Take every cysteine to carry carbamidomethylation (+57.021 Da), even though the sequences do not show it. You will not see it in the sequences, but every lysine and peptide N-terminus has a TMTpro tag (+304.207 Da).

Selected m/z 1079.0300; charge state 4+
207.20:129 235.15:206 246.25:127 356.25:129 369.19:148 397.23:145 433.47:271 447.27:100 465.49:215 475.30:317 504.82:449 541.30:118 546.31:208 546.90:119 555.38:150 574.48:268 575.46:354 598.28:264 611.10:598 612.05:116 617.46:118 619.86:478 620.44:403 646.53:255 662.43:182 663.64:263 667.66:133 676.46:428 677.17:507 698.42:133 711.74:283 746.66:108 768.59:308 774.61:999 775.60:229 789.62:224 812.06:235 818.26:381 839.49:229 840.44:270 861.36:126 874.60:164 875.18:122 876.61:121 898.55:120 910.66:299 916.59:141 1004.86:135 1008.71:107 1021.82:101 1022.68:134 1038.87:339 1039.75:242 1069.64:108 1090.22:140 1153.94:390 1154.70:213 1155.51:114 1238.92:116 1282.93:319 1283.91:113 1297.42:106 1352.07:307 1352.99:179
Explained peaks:
m/z 246.25: y2
m/z 475.30: y4
m/z 574.48: y5
m/z 711.74: y6
m/z 768.59: y7
m/z 839.49: y8
m/z 910.66: y9
m/z 1038.87: y10
m/z 1282.93: y12
m/z 1004.86: y19 2+
m/z 433.47: b1
m/z 575.46: b3
m/z 646.53: b4
m/z 774.61: b5
m/z 1008.71: b7
m/z 555.38: b8 2+
m/z 619.86: b9 2+
m/z 1352.07: b10
m/z 676.46: b10 2+
m/z 789.62: b12 2+
m/z 818.26: b13 2+
m/z 874.60: b14 2+
m/z 1153.94: b20 2+ or y11
m/z 1238.92: b22 2+ or b9
m/z 775.60: b5 isotope
m/z 1039.75: y10 isotope
m/z 1352.99: b10 isotope
Match: QAAAQPHTEIPEGITAEEAGIGDTPNQEDQAAGHVTQAR [99%]
Elemental formula: C174[13C]7H287N53[15N]2O67
Calculated mass: 4312.0917 Da
Explained intensity: 53%
Backbone bonds with an ion: 21 of 38
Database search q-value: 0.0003
Taxon: Mus musculus
Residues whose order the peaks leave open: P6-H7, P11-E12, T15-G20, I21-Q27, E28-D29, T36-Q37, A38-R39

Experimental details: Species of origin: Mus musculus. The proteins underwent trypsin digestion. Spectra from Orbitrap Eclipse, fragmentation method HCD. Fragments were measured at unit resolution, so match them within 0.5 m/z.